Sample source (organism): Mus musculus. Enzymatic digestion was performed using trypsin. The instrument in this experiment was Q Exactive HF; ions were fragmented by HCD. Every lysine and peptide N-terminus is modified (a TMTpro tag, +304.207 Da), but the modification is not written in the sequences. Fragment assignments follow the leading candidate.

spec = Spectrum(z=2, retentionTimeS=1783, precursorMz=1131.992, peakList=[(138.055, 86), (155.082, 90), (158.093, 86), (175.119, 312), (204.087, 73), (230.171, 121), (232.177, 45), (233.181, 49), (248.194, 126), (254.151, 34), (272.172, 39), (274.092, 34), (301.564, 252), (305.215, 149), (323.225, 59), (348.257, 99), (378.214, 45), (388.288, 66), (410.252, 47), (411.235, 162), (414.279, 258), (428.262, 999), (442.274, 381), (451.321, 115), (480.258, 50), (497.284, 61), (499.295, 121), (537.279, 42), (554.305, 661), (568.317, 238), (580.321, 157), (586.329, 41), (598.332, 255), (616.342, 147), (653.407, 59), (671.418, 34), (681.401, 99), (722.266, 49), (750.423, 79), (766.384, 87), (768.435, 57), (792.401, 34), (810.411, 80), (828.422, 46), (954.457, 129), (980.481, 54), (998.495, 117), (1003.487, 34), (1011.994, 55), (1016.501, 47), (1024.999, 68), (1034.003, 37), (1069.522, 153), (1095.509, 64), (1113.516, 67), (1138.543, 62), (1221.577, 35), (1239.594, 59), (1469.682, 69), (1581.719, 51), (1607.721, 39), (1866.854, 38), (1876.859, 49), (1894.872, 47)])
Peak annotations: 155.08 (internal PG) | 158.09 (y1-NH3) | 175.12 (y1) | 254.15 (internal PGV) | 305.22 (cleaved tag) | 410.25 (y4-H2O) | 411.24 (y4-NH3) | 414.28 (a1) | 428.26 (y4) | 442.27 (b1) | 497.28 (y5-H3PO4) | 499.30 (b2) | 568.32 (b3-H2O) | 586.33 (b3) | 598.33 (y6-H3PO4) | 681.40 (b4-H2O) | 768.44 (b5-H3PO4) | 810.41 (y8-H3PO4) | 998.50 (y10-H3PO4) | 1069.52 (b8-H3PO4) | 1113.52 (y11-H3PO4) | 1469.68 (b12-H3PO4)
Proposed peptide: HGSLS(+79.97)ADDSTPDTS(+79.97)PGVR - 0.80 / HGS(+79.97)LSADDSTPDTS(+79.97)PGVR - 0.10 / other - 0.10
Positional isomers that this scan does not fully resolve.
Source protein: C2 calcium-dependent domain-containing protein 4C (C2cd4c, Q5HZI2) | Position in protein: 257-274 | Taxon: Mus musculus | Measured neutral mass: 2261.969 Da